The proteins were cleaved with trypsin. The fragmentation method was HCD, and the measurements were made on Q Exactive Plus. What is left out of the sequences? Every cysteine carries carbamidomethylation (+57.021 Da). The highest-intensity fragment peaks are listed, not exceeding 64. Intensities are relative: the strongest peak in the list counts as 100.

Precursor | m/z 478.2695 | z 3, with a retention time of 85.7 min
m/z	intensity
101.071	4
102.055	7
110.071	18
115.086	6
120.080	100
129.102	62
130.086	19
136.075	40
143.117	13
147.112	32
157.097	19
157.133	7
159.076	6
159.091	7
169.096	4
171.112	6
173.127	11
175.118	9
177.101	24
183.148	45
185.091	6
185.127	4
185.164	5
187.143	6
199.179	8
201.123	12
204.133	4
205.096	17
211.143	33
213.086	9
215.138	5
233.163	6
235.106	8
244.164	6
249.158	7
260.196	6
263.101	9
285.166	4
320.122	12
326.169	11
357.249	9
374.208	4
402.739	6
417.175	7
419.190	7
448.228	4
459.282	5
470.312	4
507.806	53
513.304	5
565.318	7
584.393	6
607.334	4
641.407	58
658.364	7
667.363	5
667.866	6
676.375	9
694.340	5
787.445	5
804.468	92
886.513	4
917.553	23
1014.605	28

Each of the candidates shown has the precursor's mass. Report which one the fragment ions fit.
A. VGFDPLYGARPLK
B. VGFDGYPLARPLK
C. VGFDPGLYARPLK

VGFDPLYGARPLK (A). Totals of matched b and y ions: 14 for A, 10 for B and 12 for C.

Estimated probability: 99%
Ions assigned: {"Imm-F": 120.080, "y7": 804.468, "a2": 129.102, "y6": 641.407, "y9(2+)": 507.806, "int PL-CO": 183.148, "Imm-Y": 136.075, "int PL": 211.143, "y1": 147.112, "y9": 1014.605, "int GF-CO": 177.101, "y8": 917.553, "b2": 157.097, "y1-NH3": 130.086, "int GF": 205.096, "int GFD": 320.122, "int DPL": 326.169, "int FD": 263.101, "int DP": 213.086, "y3": 357.249, "int FD-CO": 235.106, "y12-H2O(2+)": 658.364, "y10(2+)": 565.318, "int GFDP": 417.175, "b4": 419.190, "int DP-CO": 185.091, "y12(2+) M+1": 667.866, "y2": 260.196, "y7(2+)": 402.739, "y12(2+)": 667.363, "y7-NH3": 787.445, "y8(2+)": 459.282, "int GAR": 285.166, "int YGAR": 448.228, "int PLY": 374.208}